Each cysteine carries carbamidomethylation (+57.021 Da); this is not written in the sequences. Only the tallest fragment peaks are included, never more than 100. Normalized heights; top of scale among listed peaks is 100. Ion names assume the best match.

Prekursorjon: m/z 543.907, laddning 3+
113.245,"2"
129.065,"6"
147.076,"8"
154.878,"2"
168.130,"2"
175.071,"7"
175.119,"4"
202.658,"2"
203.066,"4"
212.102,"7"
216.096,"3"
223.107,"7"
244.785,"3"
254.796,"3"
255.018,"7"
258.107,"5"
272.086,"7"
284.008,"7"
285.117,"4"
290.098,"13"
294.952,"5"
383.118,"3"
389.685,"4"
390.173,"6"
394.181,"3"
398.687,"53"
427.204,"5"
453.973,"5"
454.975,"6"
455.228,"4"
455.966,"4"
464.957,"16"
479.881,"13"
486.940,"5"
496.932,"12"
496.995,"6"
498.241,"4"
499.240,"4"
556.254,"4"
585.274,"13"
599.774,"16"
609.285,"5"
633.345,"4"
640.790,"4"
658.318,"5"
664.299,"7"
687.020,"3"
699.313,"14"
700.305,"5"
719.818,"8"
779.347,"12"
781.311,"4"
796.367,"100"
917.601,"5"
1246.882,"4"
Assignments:
147.08 a_2
175.07 b_2
175.12 y_1
203.07 internal SD
212.10 internal PN
216.10 internal SQ
258.11 internal QE
272.09 internal SDS-H2O
285.12 b_3-H2O
290.10 internal SDS
389.69 y_7-H2O 2+
390.17 y_7-NH3 2+
398.69 y_7 2+
427.20 y_3
455.23 y_8 2+
498.24 y_4
556.25 y_10 2+
585.27 y_5
599.77 y_11 2+
664.30 y_12 2+
699.31 y_6
719.82 y_13-NH3 2+
779.35 y_7-NH3
796.37 y_7
Top hit: SSQESDSLPNSAHDR (99%)
Modifications: none
Chemical formula: C63H100N22O29
Calculated monoisotopic mass: 1628.7027 Da
Bond coverage: 11 of 14
Observed mass: 1628.699 Da
Residues the ladder does not order: D6-S7, H13-D14

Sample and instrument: This sample is of Homo sapiens origin. Fragmentation technique: HCD.